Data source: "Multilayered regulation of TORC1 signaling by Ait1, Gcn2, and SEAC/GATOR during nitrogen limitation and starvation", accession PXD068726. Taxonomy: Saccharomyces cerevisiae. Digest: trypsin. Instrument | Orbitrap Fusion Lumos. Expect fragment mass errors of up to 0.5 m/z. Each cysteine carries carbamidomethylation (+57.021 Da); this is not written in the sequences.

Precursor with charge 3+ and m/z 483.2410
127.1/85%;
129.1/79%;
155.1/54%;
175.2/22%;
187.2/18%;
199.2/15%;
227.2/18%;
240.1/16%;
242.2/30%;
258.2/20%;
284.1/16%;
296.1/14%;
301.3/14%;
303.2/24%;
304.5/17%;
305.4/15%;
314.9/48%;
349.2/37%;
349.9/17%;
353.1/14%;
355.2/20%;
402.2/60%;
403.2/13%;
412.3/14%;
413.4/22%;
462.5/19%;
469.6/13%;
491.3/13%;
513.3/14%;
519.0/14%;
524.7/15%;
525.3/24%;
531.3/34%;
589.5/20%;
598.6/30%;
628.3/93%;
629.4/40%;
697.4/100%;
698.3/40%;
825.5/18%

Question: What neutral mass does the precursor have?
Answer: A neutral mass of 1446.701 Da follows from (m/z − 1.00728) × 3.

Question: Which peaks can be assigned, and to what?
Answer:
- a2, 127.1
- b2, 155.1
- y1, 175.2
- b3, 284.1
- y2, 303.2
- y5^2, 314.9
- y6-H3PO4^2, 349.2
- y3, 402.2
- y3 M+1, 403.2
- b4, 412.3
- y7-H3PO4^2, 413.4
- y7^2, 462.5
- y4-H2O, 513.3
- y8^2, 519.0
- b5, 525.3
- y4, 531.3
- y10-H3PO4^2, 598.6
- y5, 628.3
- y5 M+1, 629.4
- y6-H3PO4, 697.4
- y6-H3PO4 M+1, 698.3
- y7-H3PO4, 825.5

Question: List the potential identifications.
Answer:
- GPEQLKS[+79.9663]PEVQR (very high, 99%)

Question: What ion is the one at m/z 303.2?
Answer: m/z 303.2 is assigned as y2, that is, the last 2 residues (QR), charge 1+.

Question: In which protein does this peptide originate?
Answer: Protein SPA2 (SPA2, P23201), residues 268 to 279.